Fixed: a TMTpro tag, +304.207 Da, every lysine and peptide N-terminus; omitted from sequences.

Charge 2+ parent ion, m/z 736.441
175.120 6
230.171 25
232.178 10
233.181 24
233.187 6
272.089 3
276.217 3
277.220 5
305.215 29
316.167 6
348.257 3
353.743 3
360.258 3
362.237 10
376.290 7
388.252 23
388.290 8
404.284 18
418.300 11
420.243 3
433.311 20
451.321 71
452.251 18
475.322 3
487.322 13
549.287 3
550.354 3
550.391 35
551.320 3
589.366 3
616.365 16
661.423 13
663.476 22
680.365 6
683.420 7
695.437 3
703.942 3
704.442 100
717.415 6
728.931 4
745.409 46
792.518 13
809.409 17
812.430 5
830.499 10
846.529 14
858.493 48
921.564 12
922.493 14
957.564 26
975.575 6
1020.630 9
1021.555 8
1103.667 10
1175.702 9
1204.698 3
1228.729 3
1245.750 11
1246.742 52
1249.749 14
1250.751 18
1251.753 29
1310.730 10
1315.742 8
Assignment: M(ox)VEEIVK
Certainty: 99%
Calculated monoisotopic mass: 1470.8613 Da; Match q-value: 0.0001; From protein: Fibrinogen gamma chain (Fgg, Q8VCM7); Measured neutral mass: 1470.867 Da; Order not shown by the fragments: none
Matched peaks: 451.321 (y1), 550.391 (y2), 663.476 (y3), 792.518 (y4), 921.564 (y5), 1020.630 (y6), 452.251 (b1), 551.320 (b2), 680.365 (b3), 809.409 (b4), 922.493 (b5), 1021.555 (b6), 433.311 (y1-H2O), 388.252 (y4-NH3++), 487.322 (b2-CH4SO), 616.365 (b3-CH4SO), 745.409 (b4-CH4SO), 858.493 (b5-CH4SO), 957.564 (b6-CH4SO), 704.442 (prec-CH4SO++), 305.215 (cleaved tag)

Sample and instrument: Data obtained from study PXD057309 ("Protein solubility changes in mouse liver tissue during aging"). The sample originates from Mus musculus. The study examines how protein solubility changes in mouse liver with age, profiling soluble and insoluble (insolubilome) protein fractions. Liver tissue fractions from mice of different ages were TMT 18-plex labelled, pooled and fractionated, so each run holds all conditions. Recorded for this sample: run type: fraction series; material: liver; fraction: 31. Protein cleavage by trypsin. Tandem mass spectra were obtained on Orbitrap Exploris 480 by means of HCD fragmentation.